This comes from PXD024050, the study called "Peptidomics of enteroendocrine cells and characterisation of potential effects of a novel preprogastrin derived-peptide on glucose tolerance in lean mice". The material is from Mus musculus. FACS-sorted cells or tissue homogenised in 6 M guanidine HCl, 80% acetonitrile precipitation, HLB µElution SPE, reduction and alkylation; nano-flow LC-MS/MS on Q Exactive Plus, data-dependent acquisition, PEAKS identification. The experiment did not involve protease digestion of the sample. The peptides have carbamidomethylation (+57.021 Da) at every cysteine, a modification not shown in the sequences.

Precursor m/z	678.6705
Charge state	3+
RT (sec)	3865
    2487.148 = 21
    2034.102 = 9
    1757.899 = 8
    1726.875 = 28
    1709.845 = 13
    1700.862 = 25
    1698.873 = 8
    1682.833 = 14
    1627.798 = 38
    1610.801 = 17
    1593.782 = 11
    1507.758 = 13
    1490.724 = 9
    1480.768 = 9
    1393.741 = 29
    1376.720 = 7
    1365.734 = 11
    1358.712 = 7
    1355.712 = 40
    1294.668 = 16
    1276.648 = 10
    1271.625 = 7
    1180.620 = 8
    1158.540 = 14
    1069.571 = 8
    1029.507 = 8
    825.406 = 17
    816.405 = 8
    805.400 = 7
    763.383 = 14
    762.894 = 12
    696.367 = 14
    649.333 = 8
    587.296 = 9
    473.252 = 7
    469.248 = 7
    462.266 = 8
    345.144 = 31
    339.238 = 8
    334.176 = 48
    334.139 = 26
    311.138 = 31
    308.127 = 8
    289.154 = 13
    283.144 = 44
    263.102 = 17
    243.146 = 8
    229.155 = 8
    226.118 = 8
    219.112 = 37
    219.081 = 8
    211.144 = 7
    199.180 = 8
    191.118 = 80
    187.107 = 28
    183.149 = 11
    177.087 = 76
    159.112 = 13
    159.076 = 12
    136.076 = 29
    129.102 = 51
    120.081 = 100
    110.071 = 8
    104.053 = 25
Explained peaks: 177.087 (y2 +SA) | 308.127 (y3 +M) | 649.333 (y6 +KNV) | 1490.724 (y13) | 1700.862 (y15 +PL) | 219.112 (b2 +AF) | 334.139 (b3 +D) | 1029.507 (b9) | 1158.540 (b10 +E) | 1271.625 (b11 +I) | 1627.798 (b14 +NKN) | 1726.875 (b15 +V) | 159.076 (y2-H2O) | 805.400 (b14-H2O^2) | 1709.845 (b15-NH3) | 191.118 (a2) | 1698.873 (a15) | 183.149 (int. PL-CO) | 211.144 (int. PL) | 219.081 (int. MS) | 243.146 (int. KN) | 263.102 (int. FD) | 339.238 (int. PLK) | 473.252 (int. KNVM) | 696.367 (int. PLKNQD) | 104.053 (Imm-M) | 120.081 (Imm-F)
Interpretation: AFDPLKNQDEINKNVMSA
ID confidence: firm
PTMs: none
Molecular formula: C87H140N24O30S
Calculated monoisotopic mass: 2032.9888 Da
Intensity explained: 49%
Bonds covered: 10 of 17
Residues whose order the peaks leave open: A1-F2, P4-L5, K6-D9, K13-N14, S17-A18